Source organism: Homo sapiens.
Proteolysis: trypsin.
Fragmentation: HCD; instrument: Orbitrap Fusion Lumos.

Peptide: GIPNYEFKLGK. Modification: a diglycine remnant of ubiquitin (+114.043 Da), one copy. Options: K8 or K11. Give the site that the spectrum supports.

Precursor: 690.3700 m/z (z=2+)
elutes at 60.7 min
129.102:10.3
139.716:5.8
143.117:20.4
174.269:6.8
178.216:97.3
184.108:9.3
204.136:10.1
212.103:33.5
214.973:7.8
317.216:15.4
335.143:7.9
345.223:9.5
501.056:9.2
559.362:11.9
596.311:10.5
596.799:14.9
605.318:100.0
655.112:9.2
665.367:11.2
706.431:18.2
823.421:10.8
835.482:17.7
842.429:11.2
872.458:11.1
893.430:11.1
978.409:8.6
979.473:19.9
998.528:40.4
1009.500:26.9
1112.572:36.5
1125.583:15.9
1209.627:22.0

K8 fits y2 at 204.136 and y3 at 317.216; the alternative, K11, fails to. So it is K8: GIPNYEFK(+114.04)LGK.

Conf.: 0.99
Fragment matches:
- 129.102: y1-H2O
- 143.117: a2
- 184.108: int PN-CO
- 204.136: y2
- 212.103: int PN
- 317.216: y3
- 559.362: y4
- 596.311: y9-H2O++
- 596.799: y9-NH3++
- 605.318: y9++
- 706.431: y5
- 835.482: y6
- 998.528: y7
- 1112.572: y8
- 1209.627: y9